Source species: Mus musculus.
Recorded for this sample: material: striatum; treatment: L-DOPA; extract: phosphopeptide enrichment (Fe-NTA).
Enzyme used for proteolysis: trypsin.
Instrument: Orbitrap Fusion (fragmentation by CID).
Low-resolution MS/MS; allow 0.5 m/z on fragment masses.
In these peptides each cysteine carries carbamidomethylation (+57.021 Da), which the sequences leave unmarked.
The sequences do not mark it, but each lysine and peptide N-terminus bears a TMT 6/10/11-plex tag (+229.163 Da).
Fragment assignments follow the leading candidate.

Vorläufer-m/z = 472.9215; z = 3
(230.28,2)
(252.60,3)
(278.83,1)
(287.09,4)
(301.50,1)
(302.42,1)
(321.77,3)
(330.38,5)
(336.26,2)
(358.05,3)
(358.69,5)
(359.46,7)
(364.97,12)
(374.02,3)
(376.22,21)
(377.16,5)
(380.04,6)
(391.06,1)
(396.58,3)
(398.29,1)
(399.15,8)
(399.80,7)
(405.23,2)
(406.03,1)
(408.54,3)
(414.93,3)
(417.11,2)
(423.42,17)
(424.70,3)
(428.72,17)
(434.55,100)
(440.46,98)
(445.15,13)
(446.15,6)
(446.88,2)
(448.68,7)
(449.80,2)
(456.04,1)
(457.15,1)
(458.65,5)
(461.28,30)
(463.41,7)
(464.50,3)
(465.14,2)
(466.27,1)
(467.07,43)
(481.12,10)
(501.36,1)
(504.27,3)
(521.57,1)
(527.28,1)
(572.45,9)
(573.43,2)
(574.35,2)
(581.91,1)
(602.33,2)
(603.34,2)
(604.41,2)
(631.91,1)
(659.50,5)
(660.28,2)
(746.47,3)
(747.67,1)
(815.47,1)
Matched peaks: b6-H2O²⁺ 364.97 | y1 376.22 | y1 iso1 377.16 | b7-H3PO4²⁺ 408.54 | y5²⁺ 423.42 | precursor-H3PO4³⁺ 440.46 | precursor-H2O³⁺ 467.07 | y2 504.27 | b4 572.45 | b5 659.50 | b6 746.47
Best hit: ATVASSS(ph)QK
Estimated confidence: weak
Other possibilities: ATVASS(ph)SQK, very weak
Same sequence; the site is what is uncertain.
From protein: Septin-9 (Septin9, Q80UG5) | Protein positions: 54-62 | Organism: Mus musculus | Measured neutral mass: 1415.743 Da